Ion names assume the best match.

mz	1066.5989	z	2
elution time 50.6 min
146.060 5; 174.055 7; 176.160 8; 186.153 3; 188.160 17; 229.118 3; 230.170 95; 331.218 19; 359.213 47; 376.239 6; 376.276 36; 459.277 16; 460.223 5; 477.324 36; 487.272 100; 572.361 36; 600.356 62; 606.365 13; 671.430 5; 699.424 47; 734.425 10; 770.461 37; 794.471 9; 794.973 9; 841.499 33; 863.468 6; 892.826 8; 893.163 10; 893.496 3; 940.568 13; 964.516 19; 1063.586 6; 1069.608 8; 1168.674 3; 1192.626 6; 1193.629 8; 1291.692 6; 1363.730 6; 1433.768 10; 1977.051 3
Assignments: {"376.28": "y1 +K[TMT6plex]", "477.32": "y2 +T", "606.37": "y3 +E", "734.43": "y4 +Q", "863.47": "y5 +E", "964.52": "y6 +T", "1063.59": "y7 +V", "1192.63": "y8 +E", "1291.69": "y9 +V", "1433.77": "y11 +AA", "359.21": "b1 +[TMT6plex]-E", "487.27": "b2 +Q", "600.36": "b3 +I", "699.42": "b4 +V", "770.46": "b5 +A", "841.50": "b6 +A", "940.57": "b7 +V", "1069.61": "b8 +E", "1168.67": "b9 +V", "331.22": "a1", "459.28": "a2", "572.36": "a3", "671.43": "a4", "229.12": "VE internal", "230.17": "whole tag", "1193.63": "y8 M+1"}
Proposed sequence: [TMT6plex]-EQIVAAVEVTEQETK[TMT6plex]
Reliability: very high
Modified residues: a TMT 6/10/11-plex tag on the N-terminus and a TMT 6/10/11-plex tag on K15; Formula: C87[13C]8H160N20[15N]2O32; Calculated monoisotopic mass: 2131.1778 Da; Precursor error: +2.5 ppm; Share of listed intensity explained: 87%; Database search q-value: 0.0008; Observed mass: 2131.183 Da

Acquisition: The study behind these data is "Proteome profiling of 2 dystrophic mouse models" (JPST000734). The analysed material came from Mus musculus. Proteome profiling of tibialis anterior muscle from wild-type C57BL/6 mice and two dystrophin-deficient Duchenne muscular dystrophy models (mdx and mdx52) at three ages, with three mice per group. Each age was analysed as one TMT10 set containing all three genotypes, then fractionated by peptide isoelectric focusing. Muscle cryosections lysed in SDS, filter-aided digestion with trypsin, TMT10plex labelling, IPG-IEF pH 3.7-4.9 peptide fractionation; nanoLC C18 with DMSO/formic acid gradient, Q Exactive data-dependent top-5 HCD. Proteolysis: trypsin. Fragmentation was carried out by HCD, with Q Exactive as the instrument.